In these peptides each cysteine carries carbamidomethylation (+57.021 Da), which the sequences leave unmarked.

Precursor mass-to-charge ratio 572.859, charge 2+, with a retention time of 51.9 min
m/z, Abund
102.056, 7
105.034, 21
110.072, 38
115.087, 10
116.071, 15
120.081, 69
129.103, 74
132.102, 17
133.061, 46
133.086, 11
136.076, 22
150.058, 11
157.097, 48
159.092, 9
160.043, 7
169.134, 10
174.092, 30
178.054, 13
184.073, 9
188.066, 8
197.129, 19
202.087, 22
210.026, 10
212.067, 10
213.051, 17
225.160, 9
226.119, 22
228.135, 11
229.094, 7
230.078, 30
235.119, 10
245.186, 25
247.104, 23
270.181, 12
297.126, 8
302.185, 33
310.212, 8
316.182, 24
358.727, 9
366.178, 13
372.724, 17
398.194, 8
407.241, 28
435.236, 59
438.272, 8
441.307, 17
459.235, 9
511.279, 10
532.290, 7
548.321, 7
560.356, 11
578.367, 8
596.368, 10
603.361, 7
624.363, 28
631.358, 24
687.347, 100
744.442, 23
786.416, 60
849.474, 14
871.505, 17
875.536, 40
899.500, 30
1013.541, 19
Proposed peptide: GVLPSIHPVLL
Estimated probability: 99%
Elemental formula: C55H93N13O13
Matched intensity: 28%
Backbone bonds with an ion: 6 of 10
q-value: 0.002
Source protein: Histone H2A (A0A1I8IR38)
Organism: Macrostomum lignano
Neutral mass: 1143.703 Da
Cleavage: one end was not made by the enzyme
Ion assignments:
| m/z | ion |
|---|---|
| 132.102 | y1 +L |
| 245.186 | y2 +L |
| 441.307 | y4 +PV |
| 578.367 | y5 +H |
| 875.536 | y8 +PSI |
| 438.272 | y8++ |
| 157.097 | b2 +GV |
| 270.181 | b3 +L |
| 129.103 | a2 |
| 310.212 | int. VLP |
| 435.236 | int. PSIH |
| 532.290 | int. PSIHP |
| 631.358 | int. PSIHPV |
| 110.072 | immonium H |

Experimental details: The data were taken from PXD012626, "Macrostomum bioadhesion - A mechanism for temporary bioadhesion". The sample is from Macrostomum lignano. Footprint, tail tissue or PNA pull-down proteins reduced (DTT), alkylated (iodoacetamide), digested with trypsin, chymotrypsin, V8, LysC or LysN, ZipTip C18 cleanup; nano-HPLC C18 column coupled to Q Exactive. Sample details: strain: DV1; material: tail tissue; extract: deglycosylated. Protein digestion was performed with Lys-N. Run on Q Exactive, fragmented with HCD.